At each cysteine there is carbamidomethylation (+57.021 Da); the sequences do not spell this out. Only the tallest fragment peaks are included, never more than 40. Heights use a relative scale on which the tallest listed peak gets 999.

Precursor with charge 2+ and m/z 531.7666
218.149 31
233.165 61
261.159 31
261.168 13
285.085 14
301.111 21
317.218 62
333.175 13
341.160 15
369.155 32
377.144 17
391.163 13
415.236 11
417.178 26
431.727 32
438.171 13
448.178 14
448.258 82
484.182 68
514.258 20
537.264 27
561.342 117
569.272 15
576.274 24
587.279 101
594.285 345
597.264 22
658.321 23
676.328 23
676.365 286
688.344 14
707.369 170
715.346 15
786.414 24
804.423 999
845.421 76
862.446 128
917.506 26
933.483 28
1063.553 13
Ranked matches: {"EAWDLMGIK": 0.99}
Modified residues: none
Molecular formula: C48H75N11O14S
Error: -2.7 ppm
Protein match: NADH-quinone oxidoreductase subunit C (nuoC, B2UPT7)
Fragment annotation:
317.218: y3
369.155: b3-H2O
415.236: int LMGI
417.178: int DLMG
431.727: y7++
448.258: y4
484.182: b4-H2O
561.342: y5
597.264: b5-H2O
676.365: y6
845.421: y7-NH3
862.446: y7
933.483: y8

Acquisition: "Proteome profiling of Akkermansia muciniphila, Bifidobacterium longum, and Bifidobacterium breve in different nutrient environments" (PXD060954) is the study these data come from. The sample material stems from Akkermansia muciniphila ATCC BAA-835. The sample: strain: ATCC BAA-835; treatment: monoculture; medium: BHI base medium; material: cell pellet; time: 24 h. Proteins were proteolysed with trypsin. Measurements were performed with timsTOF Pro as the instrument.